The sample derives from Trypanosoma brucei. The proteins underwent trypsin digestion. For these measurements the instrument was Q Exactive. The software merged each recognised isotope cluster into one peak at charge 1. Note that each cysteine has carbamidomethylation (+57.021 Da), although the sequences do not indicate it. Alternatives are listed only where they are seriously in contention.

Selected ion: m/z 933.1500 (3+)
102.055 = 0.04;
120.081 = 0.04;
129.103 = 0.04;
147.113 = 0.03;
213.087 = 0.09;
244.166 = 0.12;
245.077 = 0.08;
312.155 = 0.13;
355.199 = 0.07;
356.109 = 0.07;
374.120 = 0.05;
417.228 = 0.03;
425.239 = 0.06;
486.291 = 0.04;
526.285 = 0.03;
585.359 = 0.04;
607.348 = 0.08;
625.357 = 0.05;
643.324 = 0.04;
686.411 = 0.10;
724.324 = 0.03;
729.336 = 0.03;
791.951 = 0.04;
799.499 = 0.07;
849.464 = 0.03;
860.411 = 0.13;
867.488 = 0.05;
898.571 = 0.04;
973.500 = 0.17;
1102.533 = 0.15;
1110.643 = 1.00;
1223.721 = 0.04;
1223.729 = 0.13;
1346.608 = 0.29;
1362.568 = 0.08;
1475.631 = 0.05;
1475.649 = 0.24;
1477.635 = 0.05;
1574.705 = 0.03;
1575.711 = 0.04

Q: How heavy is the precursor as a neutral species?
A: In daltons, 2796.428, from (m/z − 1.00728) × 3.

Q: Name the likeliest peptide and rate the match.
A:
- IM[Oxidation]RPQSMIEEDEVLPDVITVIEPK: fairly confident

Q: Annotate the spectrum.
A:
| m/z | ion |
|---|---|
| 147.113 | y1 |
| 244.166 | y2 |
| 486.291 | y4 |
| 585.359 | y5 |
| 686.411 | y6 |
| 799.499 | y7 |
| 898.571 | y8 |
| 1110.643 | y10 |
| 1223.721 | y11 |
| 417.228 | b3 |
| 860.411 | b7 |
| 973.500 | b8 |
| 1102.533 | b9 |
| 1346.608 | b11 |
| 1475.649 | b12 |
| 1574.705 | b13 |
| 129.103 | y1-18 |
| 355.199 | y3-18 |
| 729.336 | b12-18^2+ |
| 213.087 | PD internal |
| 245.077 | ED internal |
| 312.155 | PDV internal |
| 356.109 | EED-18 internal |
| 374.120 | EED internal |
| 425.239 | VLPD internal |
| 526.285 | PDVIT internal |
| 625.357 | PDVITV internal |
| 102.055 | immonium E |
| 1575.711 | b13 M+1 |

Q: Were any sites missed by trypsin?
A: Missed sites: 0.

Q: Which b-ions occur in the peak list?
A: b3, b7, b8, b9, b11, b12 and b13.

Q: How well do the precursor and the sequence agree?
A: The calculated m/z is 933.1502, so the error is -0.3 ppm.

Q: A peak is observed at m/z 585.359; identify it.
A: It is y5 at m/z 585.359: the last 5 residues (VIEPK), charge 1+.